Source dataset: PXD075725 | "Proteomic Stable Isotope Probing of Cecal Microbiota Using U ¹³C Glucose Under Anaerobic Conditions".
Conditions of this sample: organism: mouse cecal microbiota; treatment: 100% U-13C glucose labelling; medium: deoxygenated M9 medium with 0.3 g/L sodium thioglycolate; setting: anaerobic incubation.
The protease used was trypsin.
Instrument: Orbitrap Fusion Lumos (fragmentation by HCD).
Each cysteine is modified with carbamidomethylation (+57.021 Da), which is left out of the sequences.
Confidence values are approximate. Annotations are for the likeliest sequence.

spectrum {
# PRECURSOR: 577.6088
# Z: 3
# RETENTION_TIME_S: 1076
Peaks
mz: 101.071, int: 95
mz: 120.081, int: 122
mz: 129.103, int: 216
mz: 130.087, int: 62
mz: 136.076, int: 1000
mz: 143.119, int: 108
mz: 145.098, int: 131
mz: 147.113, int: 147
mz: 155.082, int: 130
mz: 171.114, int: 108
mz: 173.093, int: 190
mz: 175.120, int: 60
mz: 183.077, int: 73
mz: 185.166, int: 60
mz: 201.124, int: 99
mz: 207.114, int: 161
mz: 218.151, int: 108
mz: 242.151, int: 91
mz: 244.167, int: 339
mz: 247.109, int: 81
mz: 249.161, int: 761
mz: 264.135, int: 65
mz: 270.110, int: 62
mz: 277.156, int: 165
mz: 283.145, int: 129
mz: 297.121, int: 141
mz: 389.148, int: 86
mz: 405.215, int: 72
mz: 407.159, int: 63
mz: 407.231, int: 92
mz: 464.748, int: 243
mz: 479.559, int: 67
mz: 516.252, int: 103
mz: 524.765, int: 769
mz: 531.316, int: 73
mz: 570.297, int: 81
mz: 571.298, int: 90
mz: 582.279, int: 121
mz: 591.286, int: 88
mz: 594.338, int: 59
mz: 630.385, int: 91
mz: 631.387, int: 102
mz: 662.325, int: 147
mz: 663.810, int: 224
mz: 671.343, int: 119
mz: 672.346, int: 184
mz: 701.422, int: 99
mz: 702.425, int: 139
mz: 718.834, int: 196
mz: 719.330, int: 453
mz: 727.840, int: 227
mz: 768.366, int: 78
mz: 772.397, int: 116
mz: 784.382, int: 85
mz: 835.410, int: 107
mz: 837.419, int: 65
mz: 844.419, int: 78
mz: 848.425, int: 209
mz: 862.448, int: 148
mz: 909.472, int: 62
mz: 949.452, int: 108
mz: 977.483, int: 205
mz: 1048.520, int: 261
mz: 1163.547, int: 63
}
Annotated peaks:
101.071	immonium Q
129.103	y1-H2O
130.087	y1-NH3
136.076	immonium Y
147.113	y1
242.151	internal-LQ
249.161	a2
277.156	b2
405.215	b3
407.159	internal-QYD
516.252	y8-NH3++
524.765	y8++
582.279	y9++
594.338	y4
663.810	y10++
718.834	y11-H2O++
719.330	y11-NH3++
727.840	y11++
784.382	y12++
837.419	y6
1048.520	y8
1163.547	y9
Matches: {"YLQYDPNNEQYRK": "99%"}
Chemical formula: C77H111N21O25; Precursor error: -0.8 ppm; Backbone bonds with an ion: 8 of 12; Stretches of unproven order: P6-N7, N8-E9, Q10-R12